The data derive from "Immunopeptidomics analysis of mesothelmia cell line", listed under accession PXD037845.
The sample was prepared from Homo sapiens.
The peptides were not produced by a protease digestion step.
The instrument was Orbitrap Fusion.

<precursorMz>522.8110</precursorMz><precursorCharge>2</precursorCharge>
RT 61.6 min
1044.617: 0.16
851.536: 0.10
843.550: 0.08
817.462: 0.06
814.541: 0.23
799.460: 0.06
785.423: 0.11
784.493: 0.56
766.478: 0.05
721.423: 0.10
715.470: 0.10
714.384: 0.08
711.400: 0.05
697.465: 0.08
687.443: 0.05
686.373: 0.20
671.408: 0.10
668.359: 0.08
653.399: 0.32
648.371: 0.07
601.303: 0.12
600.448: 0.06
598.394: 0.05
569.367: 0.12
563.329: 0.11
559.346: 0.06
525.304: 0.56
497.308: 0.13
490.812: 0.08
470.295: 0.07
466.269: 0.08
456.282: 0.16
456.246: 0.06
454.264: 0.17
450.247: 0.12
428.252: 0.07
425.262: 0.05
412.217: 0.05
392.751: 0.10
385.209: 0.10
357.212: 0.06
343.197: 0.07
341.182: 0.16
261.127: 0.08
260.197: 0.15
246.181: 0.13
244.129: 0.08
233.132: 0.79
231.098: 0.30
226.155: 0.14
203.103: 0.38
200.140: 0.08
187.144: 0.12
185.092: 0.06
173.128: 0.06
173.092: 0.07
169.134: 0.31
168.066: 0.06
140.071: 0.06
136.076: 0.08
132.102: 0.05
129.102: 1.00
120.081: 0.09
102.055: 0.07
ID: M[+15.9949]LPKDIAKL
Match confidence: 99%
Modifications: oxidation on M1; Formula: C47H85N11O13S; Monoisotopic mass: 1043.6049 Da; Mass error: +2.4 ppm; Intensity explained: 41%; Cleavages seen: 7 of 8; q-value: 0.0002; Source protein: Cyclin-dependent kinases regulatory subunit 1 (CKS1B, P61024); Organism: Homo sapiens; Residues the ladder does not order: M1-L2
Annotation:
1044.617: 0.16 "prec"
851.536: 0.10 "unknown"
843.550: 0.08 "unknown"
817.462: 0.06 "unknown"
814.541: 0.23 "unknown"
799.460: 0.06 "unknown"
785.423: 0.11 "b7"
784.493: 0.56 "y7"
766.478: 0.05 "y7-H2O"
721.423: 0.10 "b7-CH4SO"
715.470: 0.10 "unknown"
714.384: 0.08 "b6"
711.400: 0.05 "unknown"
697.465: 0.08 "unknown"
687.443: 0.05 "y6"
686.373: 0.20 "unknown"
671.408: 0.10 "unknown"
668.359: 0.08 "unknown"
653.399: 0.32 "int(PKDIAK)"
648.371: 0.07 "unknown"
601.303: 0.12 "b5"
600.448: 0.06 "unknown"
598.394: 0.05 "unknown"
569.367: 0.12 "unknown"
563.329: 0.11 "unknown"
559.346: 0.06 "y5"
525.304: 0.56 "int(PKDIA)"
497.308: 0.13 "unknown"
490.812: 0.08 "prec-CH4SO++"
470.295: 0.07 "unknown"
466.269: 0.08 "unknown"
456.282: 0.16 "unknown"
456.246: 0.06 "unknown"
454.264: 0.17 "int(LPKD)"
450.247: 0.12 "unknown"
428.252: 0.07 "int(KDIA)"
425.262: 0.05 "unknown"
412.217: 0.05 "unknown"
392.751: 0.10 "y7++"
385.209: 0.10 "unknown"
357.212: 0.06 "int(KDI)"
343.197: 0.07 "unknown"
341.182: 0.16 "int(PKD)"
261.127: 0.08 "b2"
260.197: 0.15 "y2"
246.181: 0.13 "unknown"
244.129: 0.08 "unknown"
233.132: 0.79 "a2"
231.098: 0.30 "unknown"
226.155: 0.14 "unknown"
203.103: 0.38 "unknown"
200.140: 0.08 "unknown"
187.144: 0.12 "unknown"
185.092: 0.06 "unknown"
173.128: 0.06 "unknown"
173.092: 0.07 "unknown"
169.134: 0.31 "unknown"
168.066: 0.06 "unknown"
140.071: 0.06 "unknown"
136.076: 0.08 "unknown"
132.102: 0.05 "y1"
129.102: 1.00 "unknown"
120.081: 0.09 "unknown"
102.055: 0.07 "unknown"